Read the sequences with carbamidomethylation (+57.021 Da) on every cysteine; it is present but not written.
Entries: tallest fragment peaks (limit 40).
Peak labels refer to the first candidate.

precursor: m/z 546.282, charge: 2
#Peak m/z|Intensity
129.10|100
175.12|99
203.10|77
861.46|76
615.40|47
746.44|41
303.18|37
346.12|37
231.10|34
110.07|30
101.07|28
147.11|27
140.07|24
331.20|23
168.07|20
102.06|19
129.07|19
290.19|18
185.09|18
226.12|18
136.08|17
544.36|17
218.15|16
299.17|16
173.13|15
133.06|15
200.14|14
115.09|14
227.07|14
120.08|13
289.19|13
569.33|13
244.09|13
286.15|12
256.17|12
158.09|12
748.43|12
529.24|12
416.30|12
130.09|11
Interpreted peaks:
175.12 y1 +R
416.30 y3 +LK
544.36 y4 +Q
615.40 y5 +A
746.44 y6 +M
861.46 y7 +D
231.10 b2 +TE
346.12 b3 +D
158.09 y1-NH3
203.10 a2
101.07 imm Q
102.06 imm E
Proposed sequence: TEDMAQLKR
Chance of being right: 99%
Modifications: none
Formula: C44H78N14O16S
Theoretical neutral mass: 1090.5441 Da
Cleavages seen: 6 of 8
Source protein: Alanine--tRNA ligase (ALA1, Q7SHP9)
Protein positions: 206-214
Taxon: Neurospora crassa
Measured neutral mass: 1090.549 Da

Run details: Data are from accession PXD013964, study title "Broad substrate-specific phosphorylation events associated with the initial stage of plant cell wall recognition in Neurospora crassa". Sample origin: Neurospora crassa. Peptides were produced with trypsin as the protease. The instrument was Q Exactive.